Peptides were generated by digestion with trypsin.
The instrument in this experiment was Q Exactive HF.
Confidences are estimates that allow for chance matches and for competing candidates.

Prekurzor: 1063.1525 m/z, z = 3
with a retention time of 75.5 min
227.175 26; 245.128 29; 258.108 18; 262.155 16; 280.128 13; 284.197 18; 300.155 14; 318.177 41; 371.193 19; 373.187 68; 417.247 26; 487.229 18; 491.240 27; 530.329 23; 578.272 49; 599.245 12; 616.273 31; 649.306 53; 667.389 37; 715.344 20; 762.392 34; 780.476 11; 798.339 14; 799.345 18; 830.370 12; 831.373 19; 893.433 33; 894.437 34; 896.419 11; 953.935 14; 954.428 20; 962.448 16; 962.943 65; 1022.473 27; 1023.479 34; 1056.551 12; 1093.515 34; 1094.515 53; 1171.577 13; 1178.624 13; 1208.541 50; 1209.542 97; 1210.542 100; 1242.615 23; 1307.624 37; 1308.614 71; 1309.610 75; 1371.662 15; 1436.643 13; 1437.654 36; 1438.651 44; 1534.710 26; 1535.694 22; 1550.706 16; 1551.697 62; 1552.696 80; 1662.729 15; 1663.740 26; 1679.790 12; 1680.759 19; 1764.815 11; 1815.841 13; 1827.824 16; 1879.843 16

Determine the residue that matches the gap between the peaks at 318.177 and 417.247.
The gap comes to 99.070. The residue that fits is valine (V), residue mass 99.068.

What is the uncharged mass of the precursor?
Result 3186.436 Da; calc: (m/z − 1.00728) × 3.

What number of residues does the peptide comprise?
Peptide length = 28 residues.

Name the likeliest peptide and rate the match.
ILGEATM[Oxidation]YADNIDTEYEADM[Oxidation]ELHLVNGK, probability 99%

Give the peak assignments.
b12 13C at 1309.610; b12 at 1308.614; y3 at 318.177; y6 at 667.389; y13 at 1534.710; b2 at 227.175; y4 at 417.247; y5 at 530.329; y11 at 1242.615; LGEA internal at 371.193; GEA internal at 258.108; b3 at 284.197; y16 at 1879.843; y12 at 1371.662; LGE internal at 300.155; y16-CH4SO at 1815.841; y11-CH4SO at 1178.624; y10 at 1171.577; y9 at 1056.551; y7 at 780.476; y15 at 1764.815
Further peaks fit a co-eluting peptide: EAPFQNEVDAEMLASGC[Carbamidomethyl]VR [z=2] - y4 at 491.240; y5 at 578.272; y6 at 649.306; y7 at 762.392; y8 at 893.433; y9 at 1022.473; y10 at 1093.515; y11 at 1208.541; y13 at 1436.643